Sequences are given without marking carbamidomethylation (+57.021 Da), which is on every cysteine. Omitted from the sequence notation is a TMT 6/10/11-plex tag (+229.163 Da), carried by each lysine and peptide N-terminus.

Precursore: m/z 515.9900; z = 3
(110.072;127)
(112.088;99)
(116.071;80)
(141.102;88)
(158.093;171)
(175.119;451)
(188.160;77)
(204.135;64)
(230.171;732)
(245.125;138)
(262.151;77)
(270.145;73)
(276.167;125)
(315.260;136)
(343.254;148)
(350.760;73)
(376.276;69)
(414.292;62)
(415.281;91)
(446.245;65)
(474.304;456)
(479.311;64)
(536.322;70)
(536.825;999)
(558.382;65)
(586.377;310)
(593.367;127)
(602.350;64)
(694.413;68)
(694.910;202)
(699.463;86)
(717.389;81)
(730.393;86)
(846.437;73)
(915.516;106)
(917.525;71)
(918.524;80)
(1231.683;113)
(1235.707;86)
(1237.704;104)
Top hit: IKEQDLVSR
Posterior probability: 90%
Modified residues: only the fixed ones
Molecular formula: C62[13C]8H122N16[15N]2O20
Monoisotopic mass: 1544.9292 Da
Share of listed intensity explained: 65%
Backbone bonds with an ion: 8 of 8
Protein match: Titin (Ttn, A2ASS6)
Location: 621-629
Stretches of unproven order: none
Ions assigned:
ion	m/z
b5^2+	536.825
cleaved tag	230.171
y4	474.304
y1	175.119
y1-17	158.093
b1	343.254
y2-17	245.125
a1	315.260
b6^2+	593.367
imm(R-17)	112.088
b3^2+	415.281
int KEQD	730.393
y6	717.389
y2	262.151
y7	846.437
b2^2+	350.760
y8^2+	602.350
b4^2+	479.311

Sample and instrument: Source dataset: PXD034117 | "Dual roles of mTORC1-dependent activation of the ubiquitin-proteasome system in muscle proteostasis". Species: Mus musculus. The sample: material: skeletal muscle. Enzyme used for proteolysis: trypsin. Spectrometer: Q Exactive HF.